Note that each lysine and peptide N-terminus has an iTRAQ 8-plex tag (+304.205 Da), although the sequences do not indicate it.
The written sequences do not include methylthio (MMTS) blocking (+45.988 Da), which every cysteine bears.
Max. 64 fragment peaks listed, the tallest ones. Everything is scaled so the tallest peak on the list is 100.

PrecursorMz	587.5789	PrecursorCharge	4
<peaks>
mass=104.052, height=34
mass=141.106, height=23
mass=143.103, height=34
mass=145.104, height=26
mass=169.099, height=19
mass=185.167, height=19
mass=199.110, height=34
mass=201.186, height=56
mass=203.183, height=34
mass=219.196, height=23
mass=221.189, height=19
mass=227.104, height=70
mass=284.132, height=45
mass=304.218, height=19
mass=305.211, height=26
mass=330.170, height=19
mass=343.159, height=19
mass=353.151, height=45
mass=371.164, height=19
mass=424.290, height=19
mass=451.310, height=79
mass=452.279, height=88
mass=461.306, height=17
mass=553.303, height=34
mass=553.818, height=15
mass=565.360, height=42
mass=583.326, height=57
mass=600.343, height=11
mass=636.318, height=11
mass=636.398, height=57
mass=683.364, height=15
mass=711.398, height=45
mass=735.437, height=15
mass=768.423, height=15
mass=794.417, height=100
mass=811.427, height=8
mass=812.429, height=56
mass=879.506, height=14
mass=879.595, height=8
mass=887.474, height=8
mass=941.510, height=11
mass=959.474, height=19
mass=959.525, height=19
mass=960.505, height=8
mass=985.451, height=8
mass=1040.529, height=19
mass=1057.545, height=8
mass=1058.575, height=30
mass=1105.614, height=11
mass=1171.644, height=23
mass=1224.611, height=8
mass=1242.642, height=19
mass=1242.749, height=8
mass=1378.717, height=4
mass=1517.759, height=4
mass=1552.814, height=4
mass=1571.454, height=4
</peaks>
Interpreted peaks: 451.31 y1 +K, 565.36 y2 +N, 636.40 y3 +A, 879.51 y6 +GSV, 1105.61 y8 +PE, 553.30 y8++, 452.28 b1 +F, 583.33 b2 +M, 812.43 b4 +QT, 1058.58 b6 +FV, 1171.64 b7 +L, 794.42 b4-H2O, 424.29 a1, 227.10 int. PE, 104.05 imm M, 305.21 intact tag
Rank 1: FMQTFVLAPEGSVANK
Assignment confidence: 0.99
Alternative assignments: n/a
PTMs: only the fixed ones
Molecular formula: C93[13C]14H171N25[15N]2O29S
Intensity explained: 49%
Bonds covered: 10 of 15
Protein match: Ras GTPase-activating protein-binding protein 1 (G3BP1, Q13283)
Observed mass: 2346.286 Da

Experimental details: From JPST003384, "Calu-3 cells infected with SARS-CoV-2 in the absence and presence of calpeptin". The sample was obtained from Homo sapiens. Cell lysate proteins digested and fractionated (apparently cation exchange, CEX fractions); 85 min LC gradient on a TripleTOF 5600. Experimental condition: strain: Calu-3; material: cells. Protease for the digest: trypsin. Acquisition instrument: TripleTOF 5600.